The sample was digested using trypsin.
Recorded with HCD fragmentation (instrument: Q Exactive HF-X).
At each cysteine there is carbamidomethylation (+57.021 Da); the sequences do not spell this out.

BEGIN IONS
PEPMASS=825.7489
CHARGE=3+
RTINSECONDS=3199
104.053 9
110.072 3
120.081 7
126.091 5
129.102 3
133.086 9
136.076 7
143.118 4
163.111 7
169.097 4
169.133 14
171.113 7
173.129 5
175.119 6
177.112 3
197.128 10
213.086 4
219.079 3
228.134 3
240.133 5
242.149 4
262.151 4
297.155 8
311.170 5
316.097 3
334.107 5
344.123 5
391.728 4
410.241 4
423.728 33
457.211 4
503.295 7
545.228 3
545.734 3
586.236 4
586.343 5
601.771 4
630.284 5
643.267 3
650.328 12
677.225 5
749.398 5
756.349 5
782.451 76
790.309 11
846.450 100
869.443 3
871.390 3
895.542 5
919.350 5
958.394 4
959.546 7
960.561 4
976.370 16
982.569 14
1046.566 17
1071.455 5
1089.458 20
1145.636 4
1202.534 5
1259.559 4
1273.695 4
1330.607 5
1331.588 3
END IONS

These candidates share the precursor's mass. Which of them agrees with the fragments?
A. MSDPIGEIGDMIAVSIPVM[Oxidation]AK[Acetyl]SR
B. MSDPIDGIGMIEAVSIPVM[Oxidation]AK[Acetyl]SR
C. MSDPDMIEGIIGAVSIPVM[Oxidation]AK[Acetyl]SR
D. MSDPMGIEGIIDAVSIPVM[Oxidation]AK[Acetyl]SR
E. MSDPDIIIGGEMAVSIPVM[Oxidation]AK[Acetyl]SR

Candidate C.

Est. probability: 99%
Ions assigned: 104.053 [immonium M], 126.091 [immonium K(ac)-NH3], 143.118 [immonium K(ac)], 169.133 [int PV-CO], 171.113 [int GI], 175.119 [y1], 197.128 [int PV], 213.086 [int DP], 219.079 [b2], 228.134 [int GAV], 242.149 [int AK[Acetyl]], 262.151 [y2], 316.097 [b3-H2O], 334.107 [b3], 391.728 [y7-CH4SO(2+)], 423.728 [y7(2+)], 457.211 [int PDMI], 503.295 [y4], 650.328 [y5], 677.225 [b6], 749.398 [y6], 782.451 [y7-CH4SO], 790.309 [b7], 846.450 [y7], 919.350 [b8], 959.546 [y8], 976.370 [b9], 982.569 [y9-CH4SO], 1046.566 [y9], 1071.455 [b10-H2O], 1089.458 [b10], 1145.636 [y10], 1202.534 [b11], 1259.559 [b12], 1273.695 [y12], 1330.607 [b13]